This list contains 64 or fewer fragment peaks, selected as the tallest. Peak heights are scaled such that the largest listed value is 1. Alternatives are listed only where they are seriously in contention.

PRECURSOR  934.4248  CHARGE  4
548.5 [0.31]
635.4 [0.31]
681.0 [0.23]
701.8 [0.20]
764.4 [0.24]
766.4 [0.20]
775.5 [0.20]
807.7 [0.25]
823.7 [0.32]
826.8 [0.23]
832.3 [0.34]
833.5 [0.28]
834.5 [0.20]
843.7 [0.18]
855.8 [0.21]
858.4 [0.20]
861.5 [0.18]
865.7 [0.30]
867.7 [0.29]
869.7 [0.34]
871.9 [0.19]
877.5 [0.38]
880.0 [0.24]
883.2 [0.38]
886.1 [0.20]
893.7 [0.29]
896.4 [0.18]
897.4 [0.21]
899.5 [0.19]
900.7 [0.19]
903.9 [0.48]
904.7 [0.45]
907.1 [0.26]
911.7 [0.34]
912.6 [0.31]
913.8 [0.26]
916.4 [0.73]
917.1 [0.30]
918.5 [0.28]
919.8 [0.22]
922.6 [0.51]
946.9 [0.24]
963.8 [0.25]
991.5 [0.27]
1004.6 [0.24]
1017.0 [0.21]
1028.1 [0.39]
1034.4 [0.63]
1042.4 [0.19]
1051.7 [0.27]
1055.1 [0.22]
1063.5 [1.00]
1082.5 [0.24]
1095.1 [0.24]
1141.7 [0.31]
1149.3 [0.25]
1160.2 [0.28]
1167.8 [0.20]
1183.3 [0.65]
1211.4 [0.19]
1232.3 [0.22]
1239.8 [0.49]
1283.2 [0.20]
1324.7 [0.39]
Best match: HSHYAAVNNPYFFDQTDGGN[Deamidated]GALSTFASESPIYR (likely, 75%)
Observed mass: 3733.670 Da
Assigned peaks:
| m/z | ion |
|---|---|
| 548.5 | y4 |
| 635.4 | y5 |
| 764.4 | y6 |
| 766.4 | b7 |
| 807.7 | y15^2 |
| 833.5 | y7-18 |
| 922.6 | y8 |
| 991.5 | b28^3 |
| 1004.6 | b17^2 |
| 1034.4 | b29^3 |
| 1051.7 | y9-18 |
| 1063.5 | b30^3 |
| 1167.8 | y22^2 |
| 1183.3 | b22^2 |
| 1239.8 | b23^2 |
| 1283.2 | b24^2 |

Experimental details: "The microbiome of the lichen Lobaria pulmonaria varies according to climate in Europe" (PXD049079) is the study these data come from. The study asks whether the bacterial microbiome of the lung lichen Lobaria pulmonaria varies with long-term climate, short-term weather, sampling season and fungal or algal genotype. Lichen thalli from sites in several climatic regions were analysed by gel-based metaproteomics, with a differential comparison between Sub-Atlantic Lowland and Alpine regions. The sample: organism: Lobaria pulmonaria; material: lichen thallus; extract: SDS-PAGE gel band tryptic digest. Proteolysis was carried out with trypsin. The peptide ions were fragmented by CID; the mass spectrometer was LTQ Orbitrap Elite. The fragment scans are low resolution (about ±0.5 m/z).